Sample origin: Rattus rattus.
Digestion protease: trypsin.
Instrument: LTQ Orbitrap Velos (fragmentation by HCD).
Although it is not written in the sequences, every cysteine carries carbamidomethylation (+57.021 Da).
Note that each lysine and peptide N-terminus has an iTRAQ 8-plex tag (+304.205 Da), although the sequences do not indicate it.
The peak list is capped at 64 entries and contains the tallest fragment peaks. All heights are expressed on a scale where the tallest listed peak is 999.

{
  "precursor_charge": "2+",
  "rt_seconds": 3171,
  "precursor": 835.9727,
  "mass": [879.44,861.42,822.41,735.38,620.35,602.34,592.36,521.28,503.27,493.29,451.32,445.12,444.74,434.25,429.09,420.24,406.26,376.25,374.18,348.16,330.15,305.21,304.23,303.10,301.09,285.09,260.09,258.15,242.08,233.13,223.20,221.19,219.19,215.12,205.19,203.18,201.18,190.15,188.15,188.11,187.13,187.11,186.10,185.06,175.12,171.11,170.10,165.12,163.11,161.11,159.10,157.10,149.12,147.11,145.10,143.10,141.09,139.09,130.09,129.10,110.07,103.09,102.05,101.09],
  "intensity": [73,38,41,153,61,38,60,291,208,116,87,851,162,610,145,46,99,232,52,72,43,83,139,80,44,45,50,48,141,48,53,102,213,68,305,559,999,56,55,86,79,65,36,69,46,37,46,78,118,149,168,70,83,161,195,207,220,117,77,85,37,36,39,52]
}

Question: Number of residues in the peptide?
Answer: Number of residues: 10.

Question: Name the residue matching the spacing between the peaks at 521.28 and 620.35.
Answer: For a gap of 99.07, the match is valine (V), with residue mass 99.07.

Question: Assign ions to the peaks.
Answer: [(451.32, "y1 +K"), (434.25, "b1 +E"), (521.28, "b2 +S"), (620.35, "b3 +V"), (735.38, "b4 +D"), (822.41, "b5 +S"), (879.44, "b6 +G"), (503.27, "b2-H2O"), (602.34, "b3-H2O"), (861.42, "b6-H2O"), (406.26, "a1"), (493.29, "a2"), (592.36, "a3"), (242.08, "int(DSG-H2O)"), (258.15, "int(SGL)"), (260.09, "int(DSG)"), (102.05, "Imm-E"), (305.21, "tag ion")]

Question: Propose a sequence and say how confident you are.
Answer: ESVDSGLLDK (confidence 99%)